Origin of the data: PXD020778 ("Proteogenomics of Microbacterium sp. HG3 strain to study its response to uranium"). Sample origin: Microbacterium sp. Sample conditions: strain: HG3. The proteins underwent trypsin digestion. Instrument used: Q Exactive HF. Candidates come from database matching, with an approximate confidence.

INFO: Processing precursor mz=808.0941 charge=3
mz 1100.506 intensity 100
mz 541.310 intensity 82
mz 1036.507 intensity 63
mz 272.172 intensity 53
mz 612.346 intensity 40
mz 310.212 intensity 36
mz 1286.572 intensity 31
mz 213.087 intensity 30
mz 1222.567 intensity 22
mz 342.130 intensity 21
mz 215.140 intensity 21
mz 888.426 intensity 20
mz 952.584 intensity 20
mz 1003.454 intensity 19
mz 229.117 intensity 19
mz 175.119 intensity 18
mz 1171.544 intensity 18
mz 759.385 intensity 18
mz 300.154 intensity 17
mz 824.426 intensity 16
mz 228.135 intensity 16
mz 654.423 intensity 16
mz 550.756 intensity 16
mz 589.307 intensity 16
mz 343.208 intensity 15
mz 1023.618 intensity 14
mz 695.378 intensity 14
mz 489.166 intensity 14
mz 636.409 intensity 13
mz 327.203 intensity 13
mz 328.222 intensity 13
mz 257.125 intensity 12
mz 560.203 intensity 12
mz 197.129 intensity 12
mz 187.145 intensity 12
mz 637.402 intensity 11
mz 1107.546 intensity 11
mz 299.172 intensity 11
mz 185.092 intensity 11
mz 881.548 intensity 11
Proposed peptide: LTILNVLNAAIDAPDEM[+15.9949]APTAPR
Confidence in the match: very strong
Modifications: oxidation on M17; Chemical formula: C105H176N28O35S; Precursor mass error: +1.3 ppm; Share of listed intensity explained: 96%; Backbone bonds with an ion: 17 of 22; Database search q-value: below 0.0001; Stretches of unproven order: L1-T2, L4-V6, L7-N8, P19-T20
Ions assigned: 175.119 y1; 272.172 y2; 343.208 y3; 541.310 y5; 612.346 y6; 759.385 y7; 888.426 y8; 1003.454 y9; 1100.506 y10; 550.756 y10 2+; 1171.544 y11; 1286.572 y12; 215.140 b2; 328.222 b3; 654.423 b6; 881.548 b8; 952.584 b9; 1023.618 b10; 824.426 y8-CH4SO; 1036.507 y10-CH4SO; 1107.546 y11-CH4SO; 1222.567 y12-CH4SO; 197.129 b2-H2O; 310.212 b3-H2O; 636.409 b6-H2O; 187.145 a2; 185.092 int(PD-CO); 213.087 int(PD); 228.135 int(LN); 229.117 int(ID); 257.125 int(NAA); 299.172 int(LNA); 300.154 int(AID); 327.203 int(LNV); 342.130 int(PDE); 489.166 int(PDEM[+15.9949]); 560.203 int(PDEM[+15.9949]A)